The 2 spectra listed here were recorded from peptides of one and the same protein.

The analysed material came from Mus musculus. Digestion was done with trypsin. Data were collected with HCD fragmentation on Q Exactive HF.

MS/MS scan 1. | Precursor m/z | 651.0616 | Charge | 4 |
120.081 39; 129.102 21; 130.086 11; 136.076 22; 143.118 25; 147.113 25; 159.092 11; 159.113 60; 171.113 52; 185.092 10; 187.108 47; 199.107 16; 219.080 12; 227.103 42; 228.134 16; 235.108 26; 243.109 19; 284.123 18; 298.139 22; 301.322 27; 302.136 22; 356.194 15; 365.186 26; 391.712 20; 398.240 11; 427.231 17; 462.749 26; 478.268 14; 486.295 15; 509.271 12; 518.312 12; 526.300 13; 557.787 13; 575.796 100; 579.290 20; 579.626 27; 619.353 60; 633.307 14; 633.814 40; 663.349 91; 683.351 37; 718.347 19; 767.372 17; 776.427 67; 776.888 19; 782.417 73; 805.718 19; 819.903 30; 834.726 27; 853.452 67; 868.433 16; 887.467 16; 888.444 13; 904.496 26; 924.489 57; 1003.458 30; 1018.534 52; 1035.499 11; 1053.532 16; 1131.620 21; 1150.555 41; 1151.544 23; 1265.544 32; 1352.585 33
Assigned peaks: 147.113 (y1 +K), 619.353 (y6), 782.417 (y7 +Y), 391.712 (y7 2+), 853.452 (y8 +A), 427.231 (y8 2+), 924.489 (y9 +A), 462.749 (y9 2+), 1053.532 (y10 +E), 575.796 (y11 2+ +P), 633.307 (y12 2+ +D), 718.347 (y20 3+), 1150.555 (y21 2+ +F), 767.372 (y21 3+), 805.718 (y22 3+ +D), 834.726 (y23 3+ +S), 187.108 (b2 +VS), 302.136 (b3 +D), 129.102 (y1-H2O), 130.086 (y1-NH3), 284.123 (b3-H2O), 159.113 (a2), 199.107 (internal-PE-CO), 219.080 (internal-MS), 227.103 (internal-PE), 235.108 (internal-AY), 298.139 (internal-PEA), 120.081 (imm F), 136.076 (imm Y)
Likeliest peptide: VSDFGMSRVLEDDPEAAYTTRGGK
Probability correct: 0.99
Likely interfering peptide: VALNQIGQISMK/2 at m/z 651.37, with 171.113 (b2), 365.186 (y3), 398.240 (b4), 478.268 (y4), 526.300 (b5), 663.349 (y6), 904.496 (y8), 1018.534 (y9), 1131.620 (y10)

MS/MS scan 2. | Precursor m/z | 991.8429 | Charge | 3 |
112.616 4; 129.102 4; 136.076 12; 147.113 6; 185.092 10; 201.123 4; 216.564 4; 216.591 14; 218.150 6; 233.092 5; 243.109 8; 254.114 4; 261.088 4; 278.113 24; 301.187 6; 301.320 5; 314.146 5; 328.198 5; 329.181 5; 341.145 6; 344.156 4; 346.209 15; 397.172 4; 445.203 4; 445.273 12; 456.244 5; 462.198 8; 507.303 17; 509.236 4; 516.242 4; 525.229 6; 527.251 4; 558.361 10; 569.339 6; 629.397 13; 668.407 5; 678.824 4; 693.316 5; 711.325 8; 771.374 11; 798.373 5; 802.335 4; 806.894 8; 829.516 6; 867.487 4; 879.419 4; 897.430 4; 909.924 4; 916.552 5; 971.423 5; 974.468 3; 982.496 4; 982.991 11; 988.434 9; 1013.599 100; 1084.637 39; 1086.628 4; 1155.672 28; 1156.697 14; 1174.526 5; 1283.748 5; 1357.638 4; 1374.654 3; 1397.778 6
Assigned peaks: 147.113 (y1 +K), 218.150 (y2 +A), 346.209 (y3 +Q), 445.273 (y4 +V), 558.361 (y5 +L), 629.397 (y6 +A), 829.516 (y8 +SI), 916.552 (y9 +S), 1013.599 (y10 +P), 507.303 (y10 2+), 1084.637 (y11 +A), 1155.672 (y12 +A), 1397.778 (y14 +NQ), 278.113 (b2 +YN), 462.198 (b4 +PS), 802.335 (b7 +PDQ), 988.434 (b9 +SV), 1174.526 (b11 +SV), 1374.654 (b13 +TV), 129.102 (y1-H2O), 201.123 (y2-NH3), 328.198 (y3-H2O), 329.181 (y3-NH3), 569.339 (y12-H2O 2+), 261.088 (b2-NH3), 1357.638 (b13-NH3), 185.092 (internal-PS), 243.109 (internal-NQ), 314.146 (internal-NQA), 341.145 (internal-PDQ), 344.156 (internal-TNQ), 397.172 (internal-PSPD), 445.203 (internal-TTNQ), 456.244 (internal-PSSIA), 525.229 (internal-PSPDQ), 136.076 (imm Y)
Likeliest peptide: YNPSPDQSVSVTVTTNQAAPSSIALVQAK
Probability correct: 0.99

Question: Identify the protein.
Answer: Ephrin type-A receptor 4 (Epha4, Q03137).

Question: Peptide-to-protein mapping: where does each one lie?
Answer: YNPSPDQSVSVTVTTNQAAPSSIALVQAK (422-450), VSDFGMSRVLEDDPEAAYTTRGGK (762-785).

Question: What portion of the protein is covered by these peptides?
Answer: The coverage comes to 53 of 986 residues, or 5%.